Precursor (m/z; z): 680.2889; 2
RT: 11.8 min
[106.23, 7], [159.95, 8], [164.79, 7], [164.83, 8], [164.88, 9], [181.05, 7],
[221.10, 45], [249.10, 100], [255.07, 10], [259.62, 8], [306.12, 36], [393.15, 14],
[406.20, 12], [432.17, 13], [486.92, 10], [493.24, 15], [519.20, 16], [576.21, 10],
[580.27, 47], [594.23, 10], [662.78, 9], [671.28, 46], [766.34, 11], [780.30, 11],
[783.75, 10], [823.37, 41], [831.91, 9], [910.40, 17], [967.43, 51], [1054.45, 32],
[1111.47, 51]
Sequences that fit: {"[Gln->pyro-Glu]-QHGSGSGWSSSSGR": 0.99}
Molecular formula: C54H78N20O22 | Theoretical neutral mass: 1358.5600 Da | Error: +2.4 ppm | Protein match: Hornerin (HRNR, Q86YZ3) | Protein's organism: Homo sapiens
Identified fragments: 221.10 a2 | 249.10 b2 | 306.12 b3 | 393.15 b4 | 406.20 y4 | 432.17 b5-18 | 493.24 y5 | 519.20 b6-18 | 576.21 b7-18 | 580.27 y6 | 594.23 b7 | 671.28 precursor-18^2 | 766.34 y7 | 780.30 b8 | 823.37 y8 | 910.40 y9 | 967.43 y10 | 1054.45 y11 | 1111.47 y12

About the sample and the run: The sample was obtained from Homo sapiens. Sample conditions: material: macrophage secretome; strain: primary macrophages; method: LC-MS/MS, Q Exactive. Ions fragmented via HCD.